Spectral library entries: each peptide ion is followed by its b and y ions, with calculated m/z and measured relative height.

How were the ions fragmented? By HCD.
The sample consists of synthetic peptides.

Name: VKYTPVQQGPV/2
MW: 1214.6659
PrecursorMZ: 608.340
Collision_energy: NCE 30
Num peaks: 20
118.086 30 y1
215.139 999 y2
228.171 170 b2
272.160 420 y3
391.234 70 b3
400.219 150 y4
408.734 30 b7++
492.282 350 b4
501.274 70 b9++
528.278 160 y5
589.334 50 b5
627.346 20 y6
688.403 110 b6
724.399 679 y7
816.461 120 b7
825.446 60 y8
944.520 170 b8
988.510 30 y9
1001.541 260 b9
1116.605 30 y10

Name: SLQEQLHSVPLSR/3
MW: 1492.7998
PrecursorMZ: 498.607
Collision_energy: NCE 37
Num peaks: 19
175.119 190 y1
201.123 220 b2
236.648 80 y4++
262.151 80 y2
329.182 20 b3
375.235 80 y3
398.227 280 y7++
454.769 40 y8++
472.288 999 y4
518.799 20 y9++
571.356 270 y5
583.320 80 y10++
647.349 30 y11++
658.388 879 y6
795.447 629 y7
836.426 10 b7
908.531 190 y8
1036.590 90 y9
1165.632 10 y10

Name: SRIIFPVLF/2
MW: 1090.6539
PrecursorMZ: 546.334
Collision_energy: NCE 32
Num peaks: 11
166.086 250 y1
279.170 250 y2
309.192 40 b5++
357.719 200 b6++
407.253 20 b7++
470.309 60 b4
475.292 20 y4
617.377 519 b5
714.430 20 b6
813.498 999 b7
926.582 240 b8

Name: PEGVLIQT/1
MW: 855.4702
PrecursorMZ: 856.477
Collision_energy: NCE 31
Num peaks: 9
227.103 220 b2
248.124 110 y2
284.124 430 b3
361.208 30 y3
383.193 969 b4
474.292 20 y4
496.277 999 b5
609.361 350 b6
737.419 110 b7

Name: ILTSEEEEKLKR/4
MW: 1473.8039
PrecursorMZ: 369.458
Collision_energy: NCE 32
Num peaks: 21
175.119 889 y1
208.653 30 y3++
227.175 519 b2
272.700 200 y4++
303.214 599 y2
328.223 519 b3
337.221 210 y5++
401.743 190 y6++
415.255 20 b4
416.298 929 y3
466.264 460 y7++
530.785 340 y8++
544.298 20 b5
544.393 599 y4
574.301 999 y9++
624.825 410 y10++
673.436 509 y5
802.478 390 y6
931.521 320 y7
1060.563 80 y8
1147.595 10 y9